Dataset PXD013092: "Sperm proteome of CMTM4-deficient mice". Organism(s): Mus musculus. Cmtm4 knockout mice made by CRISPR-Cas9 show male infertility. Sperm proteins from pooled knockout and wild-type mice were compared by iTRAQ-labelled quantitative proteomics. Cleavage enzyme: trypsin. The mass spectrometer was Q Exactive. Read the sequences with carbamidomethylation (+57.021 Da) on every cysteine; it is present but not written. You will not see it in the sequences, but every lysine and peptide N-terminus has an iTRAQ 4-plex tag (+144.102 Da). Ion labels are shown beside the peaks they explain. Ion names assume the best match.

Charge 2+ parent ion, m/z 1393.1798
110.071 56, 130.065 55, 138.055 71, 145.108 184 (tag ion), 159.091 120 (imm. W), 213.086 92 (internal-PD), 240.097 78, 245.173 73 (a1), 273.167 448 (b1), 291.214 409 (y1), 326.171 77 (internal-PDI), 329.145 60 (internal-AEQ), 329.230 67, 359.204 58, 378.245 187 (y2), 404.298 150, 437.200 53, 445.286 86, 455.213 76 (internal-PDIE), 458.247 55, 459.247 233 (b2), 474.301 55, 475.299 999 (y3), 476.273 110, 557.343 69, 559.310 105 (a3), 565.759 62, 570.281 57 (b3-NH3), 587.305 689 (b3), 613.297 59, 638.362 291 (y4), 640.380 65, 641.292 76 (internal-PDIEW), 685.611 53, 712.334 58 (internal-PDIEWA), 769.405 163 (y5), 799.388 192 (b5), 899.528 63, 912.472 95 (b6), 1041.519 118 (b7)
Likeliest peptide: QWQPDIEWAEQFSGAVMYPSK
Confidence: high
Modifications: only the fixed ones | Chemical formula: C123[13C]6H185N29[15N]2O36S | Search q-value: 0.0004 | Measured neutral mass: 2784.345 Da